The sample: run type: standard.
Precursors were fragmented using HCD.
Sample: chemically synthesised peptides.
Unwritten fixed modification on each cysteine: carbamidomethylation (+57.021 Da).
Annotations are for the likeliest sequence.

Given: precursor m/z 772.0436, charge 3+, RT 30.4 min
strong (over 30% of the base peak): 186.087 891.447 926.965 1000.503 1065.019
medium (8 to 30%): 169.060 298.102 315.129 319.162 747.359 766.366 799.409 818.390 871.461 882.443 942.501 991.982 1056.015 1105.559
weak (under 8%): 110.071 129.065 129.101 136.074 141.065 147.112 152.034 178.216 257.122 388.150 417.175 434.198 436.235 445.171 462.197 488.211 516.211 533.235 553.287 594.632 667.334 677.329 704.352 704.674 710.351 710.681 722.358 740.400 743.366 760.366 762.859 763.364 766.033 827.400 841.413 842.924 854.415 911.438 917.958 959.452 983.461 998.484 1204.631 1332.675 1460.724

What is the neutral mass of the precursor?
In daltons, 2313.109, from (m/z − 1.00728) × 3.

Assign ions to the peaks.
147.112 [y1 +K]; 319.162 [y3 +GD]; 871.461 [y8]; 436.235 [y8 2+]; 942.501 [y9 +A]; 1105.559 [y10 +Y]; 553.287 [y10 2+]; 1204.631 [y11 +V]; 1332.675 [y12 +Q]; 1460.724 [y13 +Q]; 799.409 [y14 2+ +H]; 842.924 [y15 2+ +S]; 891.447 [y16 2+ +P]; 926.965 [y17 2+ +A]; 1000.503 [y18 2+ +F]; 667.334 [y18 3+]; 1065.019 [y19 2+ +E]; 710.351 [y19 3+]; 186.087 [b2 +GQ]; 315.129 [b3 +E]; 462.197 [b4 +F]; 533.235 [b5 +A]; 827.400 [b15 2+]; 998.484 [b18 2+ +RAD]; 129.101 [y1-H2O]; 722.358 [y13-NH3 2+]; 882.443 [y16-H2O 2+]; 917.958 [y17-H2O 2+]; 991.982 [y18-NH3 2+]; 1056.015 [y19-H2O 2+]; 169.060 [b2-NH3]; 298.102 [b3-NH3]; 445.171 [b4-NH3]; 516.211 [b5-NH3]; 818.390 [b15-H2O 2+]; 766.033 [prec-H2O 3+]; 766.366 [prec-NH3 3+]; 257.122 [int QQ]; 110.071 [Imm-H]; 136.074 [Imm-Y]; 710.681 [y19 3+ iso1]

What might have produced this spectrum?
  GQEFAPSHQQVYAPLRADGDK, 99%